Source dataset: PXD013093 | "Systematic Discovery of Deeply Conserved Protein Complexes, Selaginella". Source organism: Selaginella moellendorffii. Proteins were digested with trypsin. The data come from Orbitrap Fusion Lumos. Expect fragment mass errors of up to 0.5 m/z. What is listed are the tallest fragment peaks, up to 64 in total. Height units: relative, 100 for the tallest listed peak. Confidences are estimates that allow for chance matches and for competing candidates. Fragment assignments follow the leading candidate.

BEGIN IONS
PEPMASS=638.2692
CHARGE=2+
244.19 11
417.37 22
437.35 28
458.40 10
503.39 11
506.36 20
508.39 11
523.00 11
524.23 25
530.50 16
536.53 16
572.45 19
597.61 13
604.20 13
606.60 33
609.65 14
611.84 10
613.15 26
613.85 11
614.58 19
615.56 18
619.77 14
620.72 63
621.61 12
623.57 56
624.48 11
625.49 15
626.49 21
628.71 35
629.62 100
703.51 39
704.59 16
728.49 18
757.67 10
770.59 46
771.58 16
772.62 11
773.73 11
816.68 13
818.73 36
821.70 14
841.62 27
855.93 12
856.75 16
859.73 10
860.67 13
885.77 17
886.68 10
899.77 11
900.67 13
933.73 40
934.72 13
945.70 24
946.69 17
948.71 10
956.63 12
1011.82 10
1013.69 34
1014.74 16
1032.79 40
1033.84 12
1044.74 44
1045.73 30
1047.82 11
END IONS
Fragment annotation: 437.35: y(3)+, 536.53: y(4)+, 623.57: y(5)+, 770.59: y(6)+, 956.63: y(8)+, 1013.69: y(9)+, 506.36: b(5)+, 629.62: p-H2O++, 624.48: y(5)+ 13C, 771.58: y(6)+ 13C, 1014.74: y(9)+ 13C
Interpretation: M(+15.99)DGGEFSVFDR
Confidence: near certain, 99%
Alternatives: none in contention
Mods: oxidation on M1
Formula: C54H78N14O20S
Calculated monoisotopic mass: 1274.5238 Da
Mass error: +0.1 ppm
Order not shown by the fragments: M1-D2, G4-E5, F9-R11